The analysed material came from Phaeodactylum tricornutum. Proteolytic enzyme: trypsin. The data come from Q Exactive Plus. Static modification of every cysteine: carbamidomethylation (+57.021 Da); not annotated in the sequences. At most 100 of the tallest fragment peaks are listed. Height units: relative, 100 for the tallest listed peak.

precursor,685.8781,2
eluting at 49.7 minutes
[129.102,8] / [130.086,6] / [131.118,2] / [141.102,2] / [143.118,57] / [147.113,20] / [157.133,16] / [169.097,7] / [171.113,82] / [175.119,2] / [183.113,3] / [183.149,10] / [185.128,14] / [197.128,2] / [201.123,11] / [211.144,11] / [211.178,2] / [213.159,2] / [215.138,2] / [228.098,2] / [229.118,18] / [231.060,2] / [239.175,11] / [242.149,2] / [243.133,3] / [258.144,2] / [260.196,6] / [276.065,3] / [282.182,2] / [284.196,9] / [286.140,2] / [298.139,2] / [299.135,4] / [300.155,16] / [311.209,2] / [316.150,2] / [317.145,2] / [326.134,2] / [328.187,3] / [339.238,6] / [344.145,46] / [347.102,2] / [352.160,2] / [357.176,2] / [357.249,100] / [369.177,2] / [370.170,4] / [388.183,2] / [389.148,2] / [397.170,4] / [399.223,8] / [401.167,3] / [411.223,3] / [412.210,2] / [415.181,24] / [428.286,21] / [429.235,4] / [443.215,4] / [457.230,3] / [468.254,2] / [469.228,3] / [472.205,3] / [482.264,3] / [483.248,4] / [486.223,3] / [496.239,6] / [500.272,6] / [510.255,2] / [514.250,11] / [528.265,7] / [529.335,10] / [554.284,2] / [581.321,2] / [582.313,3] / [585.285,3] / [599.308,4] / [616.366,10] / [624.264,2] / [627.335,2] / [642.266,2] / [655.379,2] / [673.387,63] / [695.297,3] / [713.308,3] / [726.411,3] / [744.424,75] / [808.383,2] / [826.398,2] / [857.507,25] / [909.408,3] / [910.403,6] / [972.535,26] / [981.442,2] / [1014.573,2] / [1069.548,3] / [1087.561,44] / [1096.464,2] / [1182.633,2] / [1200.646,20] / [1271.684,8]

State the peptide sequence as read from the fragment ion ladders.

The precursor's neutral mass is 1369.742 Da, given m/z 685.8781 and charge 2+.

y ions, from the C-terminus, starting at water plus a proton (19.018):
y1 147.113: +128.095 = K
y2 260.196: +113.083 = L/I
y3 357.249: +97.053 = P
y4 428.286: +71.037 = A
y5 529.335: +101.049 = T
y6 616.366: +87.031 = S
y7 673.387: +57.021 = G
y8 744.424: +71.037 = A
y9 857.507: +113.083 = L/I
y10 972.535: +115.028 = D
y11 1087.561: +115.026 = D
y12 1200.646: +113.085 = L/I
y13 1271.684: +71.038 = A
Last y ion to whole peptide (MH+): 99.06 = V

b-ion series, N-terminus onward, starting at 1.007 (a proton):
b2 171.113: +170.106 = a gap (could be A + V, or G + L/I, in either order)
b3 284.196: +113.083 = L/I
b4 399.223: +115.027 = D
b5 514.250: +115.027 = D
b6 627.335: +113.085 = L/I

matched_peptide = VALDDLAGSTAPLK; calculated_mass = 1369.745 Da. The masses do not tell L from I, so that choice is not read from the ladders.

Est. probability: 0.99
Fragment ions: y1 147.113 | y2 260.196 | y3 357.249 | y4 428.286 | y5 529.335 | y6 616.366 | y7 673.387 | y8 744.424 | y9 857.507 | y10 972.535 | y11 1087.561 | y12 1200.646 | y13 1271.684 | b2 171.113 | b3 284.196 | b4 399.223 | b5 514.250 | b6 627.335 | y1-H2O 129.102 | y1-NH3 130.086 | y3-H2O 339.238 | y7-H2O 655.379 | y8-H2O 726.411 | y11-H2O 1069.548 | y12-H2O 1182.633 | b5-H2O 496.239 | a2 143.118 | AP-CO internal 141.102 | AL-CO internal 157.133 | AP internal 169.097 | PL-CO internal 183.149 | AL internal 185.128 | LD-CO internal 201.123 | PL internal 211.144 | LD internal 229.118 | DD internal 231.060 | LAG internal 242.149 | APL internal 282.182 | ALD internal 300.155 | AGST internal 317.145 | LDD internal 344.145 | DLAG internal 357.176 | ALDD internal 415.181 | LDDL internal 457.230